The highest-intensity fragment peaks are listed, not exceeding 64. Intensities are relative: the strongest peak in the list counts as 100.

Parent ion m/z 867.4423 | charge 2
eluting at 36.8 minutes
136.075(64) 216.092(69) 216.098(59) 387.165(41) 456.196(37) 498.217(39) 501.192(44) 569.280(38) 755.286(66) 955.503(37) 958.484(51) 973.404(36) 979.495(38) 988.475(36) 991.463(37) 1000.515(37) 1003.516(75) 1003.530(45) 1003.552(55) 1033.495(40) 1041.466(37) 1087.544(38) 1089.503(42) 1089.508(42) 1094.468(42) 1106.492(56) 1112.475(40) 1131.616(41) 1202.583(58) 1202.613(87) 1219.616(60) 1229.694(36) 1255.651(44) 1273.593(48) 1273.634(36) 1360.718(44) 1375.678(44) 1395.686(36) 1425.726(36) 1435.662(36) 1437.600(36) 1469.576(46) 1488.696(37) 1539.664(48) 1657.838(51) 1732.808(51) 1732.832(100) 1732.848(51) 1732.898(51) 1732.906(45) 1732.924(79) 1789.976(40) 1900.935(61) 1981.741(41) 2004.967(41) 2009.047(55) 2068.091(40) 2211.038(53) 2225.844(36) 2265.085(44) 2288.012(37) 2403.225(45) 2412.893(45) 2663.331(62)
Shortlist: {"TNWLTDARMLASQNI": "confident, 99%"}
PTMs: none; Calculated monoisotopic mass: 1732.8567 Da; Precursor error: +7.7 ppm; Intensity explained: 20%; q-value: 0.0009; Protein match: Ras-related protein Rab-4A (RAB4A, P20338); Location: 105-119; Observed mass: 1732.870 Da; Order taken from the database: T1-N2, W3-L4, T5-D6, A7-R8, N14-I15
Matched peaks:
m/z 216.098: b_2
m/z 498.217: b_4-NH3
m/z 958.484: b_8
m/z 1003.530: y_9
m/z 1089.508: b_9
m/z 1202.583: y_11-NH3
m/z 1202.613: b_10
m/z 1219.616: y_11
m/z 1255.651: b_11-H2O
m/z 1273.634: b_11
m/z 1360.718: b_12
m/z 1488.696: b_13

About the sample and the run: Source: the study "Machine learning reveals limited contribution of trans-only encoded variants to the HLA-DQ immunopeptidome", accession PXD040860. Species of origin: Homo sapiens. Recorded for this sample: run type: fraction series; strain: IHW09013; material: HLA-homozygous B lymphoblastoid cells; medium: RPMI with 15% fetal bovine serum and sodium pyruvate; extract: HLA-DQ-bound peptides (SPVL3 antibody affinity eluate); fraction: RP-HPLC fraction 26. Enzyme: none (no digestion step). Acquisition instrument: TripleTOF 5600.